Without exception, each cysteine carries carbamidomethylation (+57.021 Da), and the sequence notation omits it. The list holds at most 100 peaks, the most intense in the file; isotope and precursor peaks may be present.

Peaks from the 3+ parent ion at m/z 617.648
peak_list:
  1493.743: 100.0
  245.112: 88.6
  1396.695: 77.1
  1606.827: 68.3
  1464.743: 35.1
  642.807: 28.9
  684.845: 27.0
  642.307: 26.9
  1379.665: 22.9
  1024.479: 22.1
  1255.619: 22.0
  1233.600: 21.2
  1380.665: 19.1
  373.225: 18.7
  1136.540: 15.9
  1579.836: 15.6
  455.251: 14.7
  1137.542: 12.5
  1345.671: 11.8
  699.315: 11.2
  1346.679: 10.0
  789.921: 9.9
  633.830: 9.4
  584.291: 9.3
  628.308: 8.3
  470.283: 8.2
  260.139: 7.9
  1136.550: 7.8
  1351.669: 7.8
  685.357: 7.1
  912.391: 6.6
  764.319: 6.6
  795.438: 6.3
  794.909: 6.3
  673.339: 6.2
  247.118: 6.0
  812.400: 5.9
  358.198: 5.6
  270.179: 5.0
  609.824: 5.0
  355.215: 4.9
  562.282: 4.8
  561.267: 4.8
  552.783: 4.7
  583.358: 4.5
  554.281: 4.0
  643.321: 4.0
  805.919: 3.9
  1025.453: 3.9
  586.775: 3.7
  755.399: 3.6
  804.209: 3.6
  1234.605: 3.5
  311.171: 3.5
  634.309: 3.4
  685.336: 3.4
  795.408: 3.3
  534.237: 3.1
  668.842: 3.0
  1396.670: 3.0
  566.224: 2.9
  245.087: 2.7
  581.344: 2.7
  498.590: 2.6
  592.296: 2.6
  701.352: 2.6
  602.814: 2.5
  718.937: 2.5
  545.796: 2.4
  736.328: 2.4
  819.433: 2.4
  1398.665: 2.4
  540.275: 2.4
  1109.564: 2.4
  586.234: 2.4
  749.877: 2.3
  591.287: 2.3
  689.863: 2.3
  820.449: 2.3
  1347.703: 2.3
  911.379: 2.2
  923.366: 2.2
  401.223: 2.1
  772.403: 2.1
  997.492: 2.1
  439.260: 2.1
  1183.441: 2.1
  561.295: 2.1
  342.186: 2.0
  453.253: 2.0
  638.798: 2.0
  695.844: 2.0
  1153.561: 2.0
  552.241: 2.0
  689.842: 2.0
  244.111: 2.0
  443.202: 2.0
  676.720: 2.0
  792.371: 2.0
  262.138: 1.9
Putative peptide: MKLPDLDHGEFIPLPE 99%
Mods: none
Calculated mass: 1849.9284 Da
Share of listed intensity explained: 56%
Backbone bonds with an ion: 10 of 15
Source protein: Pirin-like protein CC_3178 (CC_3178, P58114)
Position in protein: 273-288
Species: Caulobacter vibrioides
Neutral mass: 1849.922 Da
Stretches of unproven order: M1-K2, D7-E10, P15-E16
Fragment annotation: y2 = 245.112, b2 = 260.139, b3-H2O = 355.215, y3 = 358.198, b3 = 373.225, b4-NH3 = 453.253, y4 = 455.251, b4 = 470.283, y11++ = 633.830, b11++ = 642.307, b11++ 13C = 642.807, b12-H2O++ = 689.842, b14-H2O++ = 794.909, b14-H2O++ 13C = 795.408, b10 = 1136.540, b10 13C = 1137.542, y10 = 1153.561, b12-NH3 = 1379.665, b12-NH3 13C = 1380.665, b12 = 1396.695, b13 = 1493.743, b14 = 1606.827

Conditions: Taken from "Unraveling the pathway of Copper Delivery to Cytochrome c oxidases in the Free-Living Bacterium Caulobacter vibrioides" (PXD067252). The sample material stems from Caulobacter vibrioides NA1000. The peptides come from proteins digested with trypsin. What were the spectra measured on? timsTOF Pro.